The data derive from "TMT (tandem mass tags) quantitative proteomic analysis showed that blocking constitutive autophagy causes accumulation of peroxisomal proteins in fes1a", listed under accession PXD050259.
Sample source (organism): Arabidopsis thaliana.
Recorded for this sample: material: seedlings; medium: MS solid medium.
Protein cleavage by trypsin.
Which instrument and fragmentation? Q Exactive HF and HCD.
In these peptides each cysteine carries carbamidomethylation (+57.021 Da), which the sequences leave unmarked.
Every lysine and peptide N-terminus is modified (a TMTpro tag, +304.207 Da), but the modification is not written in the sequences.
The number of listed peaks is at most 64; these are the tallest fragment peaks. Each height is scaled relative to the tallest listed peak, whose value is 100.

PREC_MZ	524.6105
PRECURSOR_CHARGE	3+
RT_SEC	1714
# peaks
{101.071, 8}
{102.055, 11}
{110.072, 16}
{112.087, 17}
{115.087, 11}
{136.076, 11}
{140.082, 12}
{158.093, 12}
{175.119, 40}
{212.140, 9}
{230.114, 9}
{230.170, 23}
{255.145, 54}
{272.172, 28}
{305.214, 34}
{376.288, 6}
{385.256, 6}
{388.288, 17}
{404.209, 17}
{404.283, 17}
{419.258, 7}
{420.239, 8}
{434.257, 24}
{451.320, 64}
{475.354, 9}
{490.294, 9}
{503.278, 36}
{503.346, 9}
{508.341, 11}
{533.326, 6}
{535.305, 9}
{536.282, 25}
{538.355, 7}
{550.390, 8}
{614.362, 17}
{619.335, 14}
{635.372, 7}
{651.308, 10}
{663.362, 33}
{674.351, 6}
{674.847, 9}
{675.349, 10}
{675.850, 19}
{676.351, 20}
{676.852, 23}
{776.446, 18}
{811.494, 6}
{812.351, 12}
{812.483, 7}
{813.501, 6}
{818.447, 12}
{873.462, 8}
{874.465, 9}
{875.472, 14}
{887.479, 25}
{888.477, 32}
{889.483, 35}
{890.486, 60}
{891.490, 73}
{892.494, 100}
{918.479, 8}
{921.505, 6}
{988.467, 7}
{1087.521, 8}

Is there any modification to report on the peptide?
Yes. The peptide carries the following: oxidation on M3.

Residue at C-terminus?
R = arginine.

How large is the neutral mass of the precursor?
1570.810 Da, which is the difference m/z − 1.00728 multiplied by 3.

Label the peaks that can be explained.
Imm-R-NH3 112.087; Imm-Y 136.076; y1-NH3 158.093; y1 175.119; y2-NH3 255.145; y2 272.172; whole tag 305.214; a1 376.288; y6++ 404.209; b1 404.283; a2 475.354; precursor-CH4SO+++ 503.278; b2 503.346; y4 536.282; y5 651.308; b5 921.505

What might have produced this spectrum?
VVM(+15.99)DRDTYPR 0.99

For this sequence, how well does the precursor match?
Using the theoretical m/z of 524.6105, one obtains an error of -0.1 ppm.

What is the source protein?
H/ACA ribonucleoprotein complex subunit 4 (CBF5, Q9LD90), residues 360 to 369; it is shared, with other genes numbering 3.

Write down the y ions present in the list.
y1, y2, y4, y5 and y6.